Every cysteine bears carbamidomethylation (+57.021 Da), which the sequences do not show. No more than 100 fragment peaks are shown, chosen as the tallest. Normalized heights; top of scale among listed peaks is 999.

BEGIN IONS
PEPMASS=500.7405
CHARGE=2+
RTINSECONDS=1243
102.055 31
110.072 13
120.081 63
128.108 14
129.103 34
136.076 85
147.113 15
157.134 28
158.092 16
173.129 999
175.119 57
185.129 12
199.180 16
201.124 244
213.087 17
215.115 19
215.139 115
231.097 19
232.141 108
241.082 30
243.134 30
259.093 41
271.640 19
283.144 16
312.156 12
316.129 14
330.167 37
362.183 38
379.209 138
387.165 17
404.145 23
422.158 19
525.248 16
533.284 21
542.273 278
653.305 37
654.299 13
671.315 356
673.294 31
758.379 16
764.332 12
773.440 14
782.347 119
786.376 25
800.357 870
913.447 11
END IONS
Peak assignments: 175.119 y1 +R; 232.141 y2 +G; 379.209 y3 +F; 542.273 y4 +Y; 271.640 y4^2; 671.315 y5 +E; 800.357 y6 +E; 913.447 y7 +L; 201.124 b2 +SL; 330.167 b3 +E; 158.092 y1-17; 215.115 y2-17; 362.183 y3-17; 525.248 y4-17; 653.305 y5-18; 782.347 y6-18; 312.156 b3-18; 173.129 a2; 215.139 internal LE-28; 231.097 internal EE-28; 241.082 internal EE-18; 243.134 internal LE; 259.093 internal EE; 404.145 internal EEY-18; 422.158 internal EEY; 102.055 imm. E; 120.081 imm. F; 136.076 imm. Y
Top hit: SLEEYFGR (99%)
Modified residues: none; Elemental formula: C45H65N11O15; Precursor mass error: +0.3 ppm; Cleavages seen: 7 of 7; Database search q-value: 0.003; Species: Vibrio cholerae; Residues whose order the peaks leave open: none

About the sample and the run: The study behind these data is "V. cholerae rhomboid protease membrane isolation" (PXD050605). Origin (species): Vibrio cholerae O1 biovar El Tor str. N16961. Recorded for this sample: strain: N16961; material: membrane fraction; fraction: gel band 10. Enzymatic digestion was performed using trypsin. Data acquired on Orbitrap Fusion Lumos.